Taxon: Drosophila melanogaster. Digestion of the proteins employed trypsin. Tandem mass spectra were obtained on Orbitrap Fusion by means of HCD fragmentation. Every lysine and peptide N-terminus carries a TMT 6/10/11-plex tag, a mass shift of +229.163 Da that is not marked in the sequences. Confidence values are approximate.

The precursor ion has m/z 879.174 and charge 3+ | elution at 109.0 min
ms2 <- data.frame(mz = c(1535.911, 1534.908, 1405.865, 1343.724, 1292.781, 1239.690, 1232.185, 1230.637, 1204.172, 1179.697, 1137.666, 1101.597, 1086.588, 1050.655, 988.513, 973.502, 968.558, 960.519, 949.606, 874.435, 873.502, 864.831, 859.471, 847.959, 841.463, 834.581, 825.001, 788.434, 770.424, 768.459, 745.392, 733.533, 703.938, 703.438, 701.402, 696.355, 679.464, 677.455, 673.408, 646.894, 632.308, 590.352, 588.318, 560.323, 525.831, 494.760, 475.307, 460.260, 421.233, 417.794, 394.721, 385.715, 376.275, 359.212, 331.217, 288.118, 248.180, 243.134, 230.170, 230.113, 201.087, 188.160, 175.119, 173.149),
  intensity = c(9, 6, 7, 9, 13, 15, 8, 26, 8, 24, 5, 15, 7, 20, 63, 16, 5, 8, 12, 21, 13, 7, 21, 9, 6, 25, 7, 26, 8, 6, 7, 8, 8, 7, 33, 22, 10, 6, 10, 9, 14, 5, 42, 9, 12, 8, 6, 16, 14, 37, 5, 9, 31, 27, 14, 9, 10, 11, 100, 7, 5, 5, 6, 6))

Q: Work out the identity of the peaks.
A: 376.275 = y1 | 733.533 = y2 | 834.581 = y3 | 417.794 = y3++ | 949.606 = y4 | 475.307 = y4++ | 1050.655 = y5 | 525.831 = y5++ | 1179.697 = y6 | 590.352 = y6++ | 1292.781 = y7 | 646.894 = y7++ | 1405.865 = y8 | 703.438 = y8++ | 1534.908 = y9 | 359.212 = b1 | 460.260 = b2 | 588.318 = b3 | 701.402 = b4 | 788.434 = b5 | 859.471 = b6 | 988.513 = b7 | 1101.597 = b8 | 1230.637 = b9 | 1343.724 = b10 | 770.424 = b5-H2O | 841.463 = b6-H2O | 331.217 = a1 | 560.323 = a3 | 673.408 = a4 | 960.519 = a7 | 873.502 = p-NH3+++ | 201.087 = int(AE) | 230.113 = int(TQ) | 243.134 = int(EI) | 288.118 = int(SAE) | 230.170 = cleaved tag | 703.938 = y8++ isotope | 1535.911 = y9 isotope

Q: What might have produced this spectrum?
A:
  ETQLSAEIELLETDTKK	0.99

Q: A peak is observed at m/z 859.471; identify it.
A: m/z 859.471: b6, the first 6 residues (ETQLSA), charge 1+.